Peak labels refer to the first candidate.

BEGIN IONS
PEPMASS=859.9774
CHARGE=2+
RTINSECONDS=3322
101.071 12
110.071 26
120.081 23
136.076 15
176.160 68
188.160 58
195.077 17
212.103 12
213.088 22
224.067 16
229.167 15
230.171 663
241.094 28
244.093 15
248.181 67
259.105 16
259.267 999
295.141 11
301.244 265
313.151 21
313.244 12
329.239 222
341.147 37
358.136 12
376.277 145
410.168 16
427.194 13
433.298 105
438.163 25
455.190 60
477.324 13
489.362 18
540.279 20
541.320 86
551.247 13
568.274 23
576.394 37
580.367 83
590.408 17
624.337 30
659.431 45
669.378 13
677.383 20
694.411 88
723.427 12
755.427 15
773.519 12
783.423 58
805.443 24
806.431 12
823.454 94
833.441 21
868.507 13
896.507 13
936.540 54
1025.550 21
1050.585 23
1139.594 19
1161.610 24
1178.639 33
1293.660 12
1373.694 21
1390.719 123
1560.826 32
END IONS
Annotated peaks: 101.071 (imm(Q)), 120.081 (imm(F)), 230.171 (whole tag), 301.244 (a1), 329.239 (b1), 341.147 (internal-PDQ), 358.136 (internal-DQN), 376.277 (y1), 433.298 (y2), 455.190 (internal-PDQN), 541.320 (b3), 568.274 (internal-PDQNI), 580.367 (y3), 669.378 (b4), 677.383 (y4-NH3), 694.411 (y4), 755.427 (a5), 783.423 (b5), 805.443 (y5-H2O), 806.431 (y5-NH3), 823.454 (y5), 868.507 (a6), 896.507 (b6), 936.540 (y6), 1025.550 (b7), 1050.585 (y7), 1139.594 (b8), 1161.610 (y8-NH3), 1178.639 (y8), 1293.660 (y9), 1373.694 (y10-NH3), 1390.719 (y10)
Best candidate: [TMT6plex]-VPDQNIENFGK[TMT6plex] (prob. 99%)
Mods: a TMT 6/10/11-plex tag on the N-terminus and a TMT 6/10/11-plex tag on K11; Chemical formula: C71[13C]8H125N17[15N]2O23; Calculated mass: 1717.9405 Da; Intensity explained: 58%; Cleavages seen: 10 of 10; From protein: Uncharacterized FAD-linked oxidoreductase YvdP (yvdP, O06997); Position in protein: 404-414; Organism: Bacillus subtilis; Observed mass: 1717.940 Da; Cleavage: one end was not made by the enzyme; Residues whose order the peaks leave open: none

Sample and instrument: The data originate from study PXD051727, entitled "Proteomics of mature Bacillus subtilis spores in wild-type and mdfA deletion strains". Taxonomy: Bacillus subtilis PY79. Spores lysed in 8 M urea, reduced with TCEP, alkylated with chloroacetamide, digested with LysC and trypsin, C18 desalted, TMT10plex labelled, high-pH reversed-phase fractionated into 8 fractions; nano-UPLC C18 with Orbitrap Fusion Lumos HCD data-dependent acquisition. Experimental condition: strain: PY79; material: mature spores; extract: high pH reversed-phase peptide fraction; fraction: 4. Digestion: trypsin.